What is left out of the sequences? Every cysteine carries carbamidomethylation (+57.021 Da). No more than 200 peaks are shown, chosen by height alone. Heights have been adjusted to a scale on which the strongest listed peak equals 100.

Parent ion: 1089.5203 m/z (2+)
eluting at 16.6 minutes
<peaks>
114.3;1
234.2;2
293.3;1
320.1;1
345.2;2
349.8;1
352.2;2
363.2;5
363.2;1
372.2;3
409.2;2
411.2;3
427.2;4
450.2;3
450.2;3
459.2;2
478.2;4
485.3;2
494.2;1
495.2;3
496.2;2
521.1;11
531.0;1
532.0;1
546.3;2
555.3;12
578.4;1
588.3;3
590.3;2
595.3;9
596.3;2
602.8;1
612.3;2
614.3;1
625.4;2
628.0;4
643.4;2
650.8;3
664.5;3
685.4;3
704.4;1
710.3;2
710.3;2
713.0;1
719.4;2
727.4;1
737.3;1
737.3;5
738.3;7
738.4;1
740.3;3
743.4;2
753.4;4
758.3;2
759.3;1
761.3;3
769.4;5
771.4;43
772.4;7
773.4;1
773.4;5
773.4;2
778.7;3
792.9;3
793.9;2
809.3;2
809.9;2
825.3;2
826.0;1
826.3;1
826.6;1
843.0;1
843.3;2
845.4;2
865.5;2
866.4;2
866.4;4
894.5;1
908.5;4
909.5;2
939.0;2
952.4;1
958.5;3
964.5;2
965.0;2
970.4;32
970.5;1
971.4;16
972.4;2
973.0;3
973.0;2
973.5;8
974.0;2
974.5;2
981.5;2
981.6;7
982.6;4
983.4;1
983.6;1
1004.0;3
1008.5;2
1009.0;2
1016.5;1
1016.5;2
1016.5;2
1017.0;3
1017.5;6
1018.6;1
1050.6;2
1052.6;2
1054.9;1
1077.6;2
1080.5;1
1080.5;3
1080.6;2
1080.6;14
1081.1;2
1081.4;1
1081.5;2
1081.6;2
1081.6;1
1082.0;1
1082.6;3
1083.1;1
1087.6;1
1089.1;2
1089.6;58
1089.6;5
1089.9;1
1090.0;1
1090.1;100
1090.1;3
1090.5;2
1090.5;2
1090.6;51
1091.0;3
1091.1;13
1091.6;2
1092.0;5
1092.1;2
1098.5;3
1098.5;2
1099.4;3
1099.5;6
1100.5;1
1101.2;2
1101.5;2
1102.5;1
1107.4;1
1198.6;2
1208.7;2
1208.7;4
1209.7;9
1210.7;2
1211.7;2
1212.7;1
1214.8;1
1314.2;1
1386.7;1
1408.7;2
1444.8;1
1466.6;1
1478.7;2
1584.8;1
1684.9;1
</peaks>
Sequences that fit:
* KPESISEPLVQPDYTMESQ	99%
Molecular formula: C94H148N22O35S | Monoisotopic mass: 2177.0198 Da | Mass error: +2.9 ppm | Bond coverage: 10 of 18 | Protein match: Transcriptional regulatory protein UME1 (UME1, Q03010) | Species: Saccharomyces cerevisiae | Neutral mass: 2177.026 Da
Annotation: 234.2 y2, 363.2 y3, 494.2 y4, 595.3 y5, 758.3 y6, 970.4 y8, 1098.5 y9, 555.3 b5, 771.4 b7, 981.6 b9, 1208.7 b11, 1684.9 b15, 908.5 b16(2+), 345.2 y3-H2O, 740.3 y6-H2O, 625.4 b6-NH3, 753.4 b7-H2O, 964.5 b9-NH3, 743.4 a7, 1052.6 a10, 596.3 y5 13C, 772.4 b7 13C, 982.6 b9 13C

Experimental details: This one is from Saccharomyces cerevisiae. Sample details: strain: BY4741; material: isolated vacuoles; genotype: vps35 deletion; time: stationary phase. Enzymatic digestion was performed using trypsin. Expect fragment mass errors of up to 0.5 m/z.